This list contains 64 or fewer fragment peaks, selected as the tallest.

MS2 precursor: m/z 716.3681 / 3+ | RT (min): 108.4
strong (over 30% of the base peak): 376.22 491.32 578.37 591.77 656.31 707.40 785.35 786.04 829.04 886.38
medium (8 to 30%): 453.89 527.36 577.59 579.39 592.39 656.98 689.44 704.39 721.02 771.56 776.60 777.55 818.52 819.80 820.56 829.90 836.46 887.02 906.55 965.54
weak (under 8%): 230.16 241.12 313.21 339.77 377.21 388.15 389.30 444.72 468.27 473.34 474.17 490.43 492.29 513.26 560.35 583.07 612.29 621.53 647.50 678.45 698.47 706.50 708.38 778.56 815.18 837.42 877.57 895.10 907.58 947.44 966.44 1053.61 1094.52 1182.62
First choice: [TMT6plex]-HTPLVEFEEEESDK[TMT6plex] (prob. 0.99)
PTMs: a TMT 6/10/11-plex tag on the N-terminus and a TMT 6/10/11-plex tag on K14
Formula: C89[13C]8H149N19[15N]2O33
Bonds covered: 11 of 13
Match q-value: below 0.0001
Organism: Homo sapiens
Measured neutral mass: 2146.082 Da
Fragment matches:
- 339.77: b(4)^2
- 376.22: y(1)
- 377.21: y(1)+i
- 389.30: b(5)^2
- 453.89: b(6)^2
- 468.27: b(2)
- 473.34: y(2)-18
- 491.32: y(2)
- 492.29: y(2)+i
- 527.36: b(7)^2
- 560.35: y(3)-18
- 578.37: y(3)
- 579.39: y(3)+i
- 591.77: b(8)^2
- 612.29: y(8)-18^2
- 621.53: y(8)^2
- 647.50: b(9)-18^2
- 656.31: b(9)^2
- 678.45: b(4)
- 689.44: y(4)-18
- 707.40: y(4)
- 708.38: y(4)+i
- 721.02: b(10)^2
- 776.60: b(11)-18^2
- 777.55: b(5)
- 778.56: b(5)+i
- 785.35: b(11)^2
- 818.52: y(5)-18
- 829.04: b(12)^2
- 836.46: y(5)
- 837.42: y(5)+i
- 877.57: b(13)-18^2
- 886.38: b(13)^2
- 906.55: b(6)
- 907.58: b(6)+i
- 947.44: y(6)-18
- 965.54: y(6)
- 966.44: y(6)+i
- 1053.61: b(7)
- 1094.52: y(7)
- 1182.62: b(8)

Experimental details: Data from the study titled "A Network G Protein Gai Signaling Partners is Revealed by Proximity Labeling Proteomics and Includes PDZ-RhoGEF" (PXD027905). Derived from Homo sapiens. Proteolysis: trypsin. Fragmentation was carried out by CID, with Orbitrap Fusion as the instrument. Low-resolution MS/MS; allow 0.5 m/z on fragment masses.